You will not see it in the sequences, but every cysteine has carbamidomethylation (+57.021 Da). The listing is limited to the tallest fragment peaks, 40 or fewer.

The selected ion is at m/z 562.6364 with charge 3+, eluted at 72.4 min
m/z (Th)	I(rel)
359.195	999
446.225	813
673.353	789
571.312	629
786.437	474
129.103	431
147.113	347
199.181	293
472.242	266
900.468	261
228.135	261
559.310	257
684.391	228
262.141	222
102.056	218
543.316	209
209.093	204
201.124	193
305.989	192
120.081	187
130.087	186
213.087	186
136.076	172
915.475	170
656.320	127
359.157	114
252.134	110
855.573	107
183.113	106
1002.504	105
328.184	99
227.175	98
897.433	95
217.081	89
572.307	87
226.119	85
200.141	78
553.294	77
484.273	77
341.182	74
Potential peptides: {"DKDIVLSELNLSPDK": "99%"}
Theoretical neutral mass: 1684.8883 Da; Precursor mass error: -0.6 ppm; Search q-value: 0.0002
Fragment annotation:
y3: 359.195
y4: 446.225
y6: 673.353
b5: 571.312
y7: 786.437
y1-18: 129.103
y1: 147.113
b4: 472.242
b8: 900.468
internal LN: 228.135
y5: 559.310
b6: 684.391
y2: 262.141
Imm-E: 102.056
a5: 543.316
internal LS: 201.124
y1-17: 130.087
internal PD: 213.087
y8: 915.475
y6-17: 656.320
b3: 359.157
internal LS-18: 183.113
y9: 1002.504
internal SE: 217.081
b2-18: 226.119
internal LN-28: 200.141
b5-18: 553.294
y3-18: 341.182

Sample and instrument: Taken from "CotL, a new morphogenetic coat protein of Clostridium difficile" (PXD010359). The material is from Clostridioides difficile 630. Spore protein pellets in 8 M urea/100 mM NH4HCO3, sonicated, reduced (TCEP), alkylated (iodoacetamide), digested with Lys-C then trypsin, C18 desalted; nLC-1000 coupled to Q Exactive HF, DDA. Recorded for this sample: strain: 630; material: spores; extract: total spore proteins, urea 8 M. Proteolysis was carried out with trypsin. Fragment spectra were generated by HCD and measured on Q Exactive HF.